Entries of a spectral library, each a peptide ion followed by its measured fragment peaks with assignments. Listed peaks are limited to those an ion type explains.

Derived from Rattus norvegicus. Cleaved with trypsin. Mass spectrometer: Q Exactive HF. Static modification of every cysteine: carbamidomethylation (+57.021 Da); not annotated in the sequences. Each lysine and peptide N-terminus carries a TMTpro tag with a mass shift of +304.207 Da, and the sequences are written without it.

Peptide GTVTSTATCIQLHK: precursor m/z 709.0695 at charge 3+
<peaks>
(110.071,23) "imm H"
(262.086,4) "TC internal"
(305.214,12) "tag ion"
(402.181,4) "CIQ internal"
(451.320,65) "y1"
(463.284,7) "b2"
(562.352,20) "b3"
(588.379,100) "y2"
(645.391,4) "b4-18"
(663.400,27) "b4"
(701.463,38) "y3"
(732.421,14) "b5-18"
(750.432,16) "b5"
(811.511,5) "y4-18"
(812.495,19) "y4-17"
(829.522,20) "y4"
(833.469,31) "b6-18"
(851.479,19) "b6"
(904.506,35) "b7-18"
(922.517,28) "b7"
(942.605,13) "y5"
(1005.554,28) "b8-18"
(1023.564,32) "b8"
(1102.635,10) "y6"
(1155.601,5) "a9"
(1165.584,12) "b9-18"
(1183.596,18) "b9"
(1203.685,13) "y7"
(1274.723,6) "y8"
(1296.681,10) "b10"
(1375.766,4) "y9"
(1424.739,10) "b11"
(1462.803,4) "y10"
(1537.822,8) "b12"
(1563.846,6) "y11"
</peaks>
ID confidence: 0.99

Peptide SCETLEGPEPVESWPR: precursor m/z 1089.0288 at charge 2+
<peaks>
(159.091,1) "imm W"
(175.119,2) "y1"
(255.145,4) "y2-17"
(272.172,5) "y2"
(305.214,5) "tag ion"
(326.171,2) "EPV internal"
(392.246,4) "b1"
(458.250,2) "y3"
(524.280,1) "a2"
(545.283,10) "y4"
(552.277,3) "b2"
(653.326,2) "a3"
(674.325,2) "y5"
(681.319,6) "b3"
(782.367,7) "b4"
(867.455,2) "a5"
(870.446,21) "y7"
(877.438,1) "b5-18"
(895.451,8) "b5"
(996.497,1) "a6"
(1024.494,15) "b6"
(1081.514,5) "b7"
(1096.541,6) "y9"
(1136.540,1) "y10-17"
(1153.564,26) "y10"
(1282.607,9) "y11"
(1307.610,9) "b9"
(1395.691,6) "y12"
(1496.740,6) "y13"
(1625.785,2) "y14"
(1632.768,1) "b12"
(1719.799,1) "b13"
(1785.811,4) "y15"
(2177.047,100) "precursor"
</peaks>
ID confidence: 0.99

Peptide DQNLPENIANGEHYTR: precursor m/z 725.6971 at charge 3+
<peaks>
(110.071,9) "imm H"
(175.119,6) "y1"
(199.108,8) "PE-28 internal"
(227.103,14) "PE internal"
(276.167,3) "y2"
(305.215,8) "tag ion"
(341.146,23) "PEN internal"
(420.242,13) "b1"
(439.230,5) "y3"
(454.230,4) "NLPE internal"
(548.301,25) "b2"
(576.289,16) "y4"
(634.349,8) "a3"
(662.343,100) "b3"
(705.332,3) "y5"
(747.433,19) "a4"
(758.402,4) "b4-17"
(762.354,16) "y6"
(775.427,78) "b4"
(859.369,6) "y7-17"
(876.396,34) "y7"
(930.407,8) "y8-17"
(947.433,68) "y8"
(1001.524,6) "b6"
(1060.518,15) "y9"
(1115.566,11) "b7"
(1157.533,4) "y10-17"
(1174.561,21) "y10"
(1228.649,5) "b8"
(1285.589,2) "y11-18"
(1286.579,3) "y11-17"
(1303.604,12) "y11"
(1383.632,12) "y12-17"
(1400.657,53) "y12"
</peaks>
ID confidence: 0.99

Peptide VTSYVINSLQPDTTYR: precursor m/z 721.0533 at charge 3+
<peaks>
(136.076,41) "imm Y"
(175.119,22) "y1"
(200.140,9) "IN-28 internal"
(202.082,7) "NS internal"
(228.135,13) "IN internal"
(305.215,16) "tag ion"
(404.283,13) "b1"
(505.331,8) "b2"
(540.278,30) "y4"
(574.353,16) "b3-18"
(592.364,29) "b3"
(655.305,8) "y5"
(727.433,14) "a4"
(737.418,16) "b4-18"
(752.358,97) "y6"
(755.427,84) "b4"
(826.502,7) "a5"
(854.495,100) "b5"
(862.405,11) "y7-18"
(863.389,12) "y7-17"
(880.417,31) "y7"
(967.580,18) "b6"
(993.501,18) "y8"
(1080.533,16) "y9"
(1168.655,7) "b8"
(1177.551,8) "y10-17"
(1194.576,23) "y10"
(1307.663,9) "y11"
</peaks>
ID confidence: 0.99